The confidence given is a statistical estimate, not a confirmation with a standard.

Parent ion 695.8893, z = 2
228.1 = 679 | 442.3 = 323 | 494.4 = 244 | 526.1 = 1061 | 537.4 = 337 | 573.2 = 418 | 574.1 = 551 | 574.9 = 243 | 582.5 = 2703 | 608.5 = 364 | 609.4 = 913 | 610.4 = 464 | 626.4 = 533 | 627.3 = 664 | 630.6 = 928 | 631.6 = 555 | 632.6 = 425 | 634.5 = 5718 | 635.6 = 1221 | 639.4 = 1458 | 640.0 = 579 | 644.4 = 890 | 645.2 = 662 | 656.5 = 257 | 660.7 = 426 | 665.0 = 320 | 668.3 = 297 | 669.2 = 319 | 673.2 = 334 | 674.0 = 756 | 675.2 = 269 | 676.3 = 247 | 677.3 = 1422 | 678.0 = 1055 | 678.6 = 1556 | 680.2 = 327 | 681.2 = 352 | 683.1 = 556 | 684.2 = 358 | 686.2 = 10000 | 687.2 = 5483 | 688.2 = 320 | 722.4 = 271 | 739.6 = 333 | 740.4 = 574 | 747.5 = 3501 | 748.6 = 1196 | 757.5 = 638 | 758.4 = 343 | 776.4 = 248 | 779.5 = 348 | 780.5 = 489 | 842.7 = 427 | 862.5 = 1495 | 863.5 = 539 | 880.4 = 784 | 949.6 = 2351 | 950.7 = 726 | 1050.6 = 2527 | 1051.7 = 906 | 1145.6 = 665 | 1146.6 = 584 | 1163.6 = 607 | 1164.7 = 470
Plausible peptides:
1. INLTSDIPFSKR, probability 99%
Mods: none | Elemental formula: C62H103N17O19 | Theoretical neutral mass: 1389.7616 Da | Error: +1.7 ppm | Bond coverage: 8 of 11 | Stretches of unproven order: F9-R12
Annotated peaks:
| m/z | ion |
|---|---|
| 537.4 | y4+ |
| 634.5 | y5+ |
| 747.5 | y6+ |
| 862.5 | y7+ |
| 949.6 | y8+ |
| 1050.6 | y9+ |
| 526.1 | y9++ |
| 1163.6 | y10+ |
| 582.5 | y10++ |
| 639.4 | y11++ |
| 228.1 | b2+ |
| 442.3 | b4+ |
| 644.4 | b6+ |
| 757.5 | b7+ |
| 1145.6 | y10-H2O+ |
| 630.6 | y11-H2O++ |
| 626.4 | b6-H2O+ |
| 627.3 | b6-NH3+ |
| 740.4 | b7-NH3+ |
| 635.6 | y5+ M+1 |
| 748.6 | y6+ M+1 |
| 758.4 | b7+ M+1 |
| 863.5 | y7+ M+1 |
| 950.7 | y8+ M+1 |
| 1051.7 | y9+ M+1 |
| 1164.7 | y10+ M+1 |

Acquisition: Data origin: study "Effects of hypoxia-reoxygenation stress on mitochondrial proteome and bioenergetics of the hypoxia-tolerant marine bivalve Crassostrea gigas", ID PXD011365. The biological source of the sample is Magallana gigas. Sample conditions: material: gill mitochondria. Digest: trypsin. Note that fragmentation was by CID. Expect fragment mass errors of up to 0.5 m/z.